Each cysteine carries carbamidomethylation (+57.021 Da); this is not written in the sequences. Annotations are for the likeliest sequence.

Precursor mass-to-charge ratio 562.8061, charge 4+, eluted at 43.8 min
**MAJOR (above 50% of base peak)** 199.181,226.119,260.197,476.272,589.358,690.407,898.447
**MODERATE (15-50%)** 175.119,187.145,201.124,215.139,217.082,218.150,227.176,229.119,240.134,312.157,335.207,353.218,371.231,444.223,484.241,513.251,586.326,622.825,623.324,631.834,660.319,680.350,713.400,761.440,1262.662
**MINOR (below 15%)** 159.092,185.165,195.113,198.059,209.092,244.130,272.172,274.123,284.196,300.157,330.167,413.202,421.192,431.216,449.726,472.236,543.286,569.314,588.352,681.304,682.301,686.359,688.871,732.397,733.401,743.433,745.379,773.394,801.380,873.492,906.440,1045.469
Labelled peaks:
260.197  y2 +IK
476.272  y4 +SE
589.358  y5 +I
690.407  y6 +T
761.440  y7 +A
371.231  b3 +EKL
906.440  b7
1262.662  b10 +KVE
631.834  b10²⁺
680.350  b11²⁺ +P
743.433  y7-H2O
240.134  b2-H2O
353.218  b3-H2O
513.251  b4-H2O
660.319  b5-H2O
773.394  b6-H2O
622.825  b10-H2O²⁺
623.324  b10-NH3²⁺
187.145  int(TI-CO)
201.124  int(IS)
215.139  int(TI)
217.082  int(SE)
226.119  int(PQ)
229.119  int(LD)
244.130  int(DK)
274.123  int(LC)
312.157  int(ISE-H2O)
330.167  int(ISE)
421.192  int(LCF)
431.216  int(TISE)
Candidate peptides:
- EKLCFLDKVEPQATISEIK (confidence 0.99)
Mods: only the fixed ones; Mass error: +5.9 ppm; Explained intensity: 60%; Backbone bonds with an ion: 9 of 18; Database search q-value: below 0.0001; Measured neutral mass: 2247.195 Da

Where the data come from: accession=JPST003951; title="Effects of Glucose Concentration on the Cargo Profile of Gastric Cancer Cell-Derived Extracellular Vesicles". Sample species: Mus musculus. Conditions of this sample: strain: GAN-KP gastric cancer cells; material: extracellular vesicles from conditioned medium. Protein cleavage by trypsin. Instrument for these spectra: Q Exactive.